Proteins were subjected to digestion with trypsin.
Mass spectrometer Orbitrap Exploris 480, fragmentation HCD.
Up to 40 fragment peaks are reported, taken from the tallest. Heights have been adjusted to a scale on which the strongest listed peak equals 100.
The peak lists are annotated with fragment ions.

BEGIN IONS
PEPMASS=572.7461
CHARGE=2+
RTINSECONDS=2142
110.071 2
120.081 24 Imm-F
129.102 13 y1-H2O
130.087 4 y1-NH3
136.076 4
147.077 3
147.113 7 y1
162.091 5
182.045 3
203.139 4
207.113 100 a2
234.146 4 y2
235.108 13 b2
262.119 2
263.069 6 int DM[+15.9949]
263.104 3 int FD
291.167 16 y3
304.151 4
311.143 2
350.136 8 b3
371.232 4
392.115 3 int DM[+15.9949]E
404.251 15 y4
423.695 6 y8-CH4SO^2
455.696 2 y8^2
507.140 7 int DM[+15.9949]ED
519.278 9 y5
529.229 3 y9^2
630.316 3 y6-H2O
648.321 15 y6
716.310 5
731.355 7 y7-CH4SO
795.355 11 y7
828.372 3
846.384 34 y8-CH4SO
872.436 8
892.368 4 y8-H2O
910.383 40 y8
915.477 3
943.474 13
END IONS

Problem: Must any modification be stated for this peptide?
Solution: Yes (oxidation on M4).

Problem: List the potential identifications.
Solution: SFDM[+15.9949]EDIGSK
Confidence: 0.99

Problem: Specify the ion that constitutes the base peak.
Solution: The signal at m/z 207.113 is annotated a2: the first 2 residues (SF), charge 1+, minus CO.

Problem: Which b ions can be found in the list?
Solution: b2 and b3.

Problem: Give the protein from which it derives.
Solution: Uncharacterized protein LOC541492 (zgc:110843, Q58EB0), residues 72 to 81.